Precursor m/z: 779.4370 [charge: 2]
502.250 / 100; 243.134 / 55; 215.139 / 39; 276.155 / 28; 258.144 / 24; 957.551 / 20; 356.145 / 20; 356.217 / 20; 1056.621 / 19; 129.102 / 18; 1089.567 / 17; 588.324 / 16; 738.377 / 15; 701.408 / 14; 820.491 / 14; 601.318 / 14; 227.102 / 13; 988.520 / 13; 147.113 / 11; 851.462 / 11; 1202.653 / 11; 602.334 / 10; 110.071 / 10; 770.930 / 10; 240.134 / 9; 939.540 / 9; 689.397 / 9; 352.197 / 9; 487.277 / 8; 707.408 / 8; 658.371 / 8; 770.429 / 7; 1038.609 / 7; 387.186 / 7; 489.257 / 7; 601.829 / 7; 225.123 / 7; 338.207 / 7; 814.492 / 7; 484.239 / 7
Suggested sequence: ELILTHLHVPEEK [99%]
Modifications: none; Monoisotopic mass: 1556.8562 Da; Precursor error: +2.1 ppm; Bond coverage: 10 of 12
Labelled peaks:
imm H 110.07
y1-H2O 129.10
y1 147.11
a2 215.14
b2-H2O 225.12
internal PE 227.10
b2 243.13
y2-H2O 258.14
y2 276.16
b3-H2O 338.21
internal LTH 352.20
internal PEE 356.15
b3 356.22
y3-H2O 387.19
y4-H2O 484.24
internal HLHV 487.28
internal THLH 489.26
y4 502.25
y5 601.32
y10^2+ 601.83
y10^2+ 13C 602.33
y11^2+ 658.37
b6-H2O 689.40
b6 707.41
y6 738.38
prec-H2O^2+ 770.43
prec-H2O^2+ 13C 770.93
b7 820.49
y7 851.46
b8-H2O 939.54
b8 957.55
y8 988.52
b9-H2O 1038.61
b9 1056.62
y9 1089.57
y10 1202.65

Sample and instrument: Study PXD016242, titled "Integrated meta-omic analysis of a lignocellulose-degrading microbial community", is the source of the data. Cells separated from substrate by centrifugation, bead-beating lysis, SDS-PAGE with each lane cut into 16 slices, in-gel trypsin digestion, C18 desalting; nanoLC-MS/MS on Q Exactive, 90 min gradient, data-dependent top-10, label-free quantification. The sample: organism: SEM1b microbial consortium (Ruminiclostridium thermocellum, Coprothermobacter proteolyticus, Methanothermobacter thermautotrophicus and others); material: cells from culture; medium: spruce cellulose medium; time: 13 h. Proteins were proteolysed with trypsin. How were the spectra acquired? On Q Exactive, using HCD.